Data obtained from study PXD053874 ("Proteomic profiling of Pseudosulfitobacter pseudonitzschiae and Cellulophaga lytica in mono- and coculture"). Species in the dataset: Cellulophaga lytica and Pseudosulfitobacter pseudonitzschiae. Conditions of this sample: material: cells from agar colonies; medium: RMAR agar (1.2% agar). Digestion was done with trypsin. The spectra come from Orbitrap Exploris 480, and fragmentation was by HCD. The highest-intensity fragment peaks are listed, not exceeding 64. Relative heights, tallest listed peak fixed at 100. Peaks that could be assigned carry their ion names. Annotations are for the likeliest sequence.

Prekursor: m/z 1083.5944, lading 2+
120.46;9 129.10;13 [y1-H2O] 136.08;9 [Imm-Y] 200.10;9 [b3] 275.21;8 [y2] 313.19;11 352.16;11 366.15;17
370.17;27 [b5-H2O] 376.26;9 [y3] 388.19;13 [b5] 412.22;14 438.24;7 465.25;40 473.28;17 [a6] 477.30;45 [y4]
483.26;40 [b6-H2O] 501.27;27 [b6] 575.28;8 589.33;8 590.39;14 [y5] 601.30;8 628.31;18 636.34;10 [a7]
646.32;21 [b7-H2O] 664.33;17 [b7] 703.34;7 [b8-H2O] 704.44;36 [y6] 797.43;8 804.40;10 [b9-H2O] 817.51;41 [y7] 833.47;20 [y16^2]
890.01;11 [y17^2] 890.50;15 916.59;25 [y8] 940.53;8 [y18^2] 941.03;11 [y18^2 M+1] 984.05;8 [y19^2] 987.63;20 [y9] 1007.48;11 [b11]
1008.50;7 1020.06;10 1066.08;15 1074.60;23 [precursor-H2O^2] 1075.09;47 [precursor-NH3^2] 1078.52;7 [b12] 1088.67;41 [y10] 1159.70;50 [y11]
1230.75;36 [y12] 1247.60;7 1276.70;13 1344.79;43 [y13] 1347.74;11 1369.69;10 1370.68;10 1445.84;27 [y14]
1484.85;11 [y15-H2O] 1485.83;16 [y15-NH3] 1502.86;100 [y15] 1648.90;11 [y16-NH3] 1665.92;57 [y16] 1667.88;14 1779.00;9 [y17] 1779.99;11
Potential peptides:
1. GAASTLYGTNAATAVINITTKK (prob. 0.99)
Theoretical neutral mass: 2165.1692 Da
Share of listed intensity explained: 77%
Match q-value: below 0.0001
Precursor neutral mass: 2165.174 Da
Order not shown by the fragments: G1-A3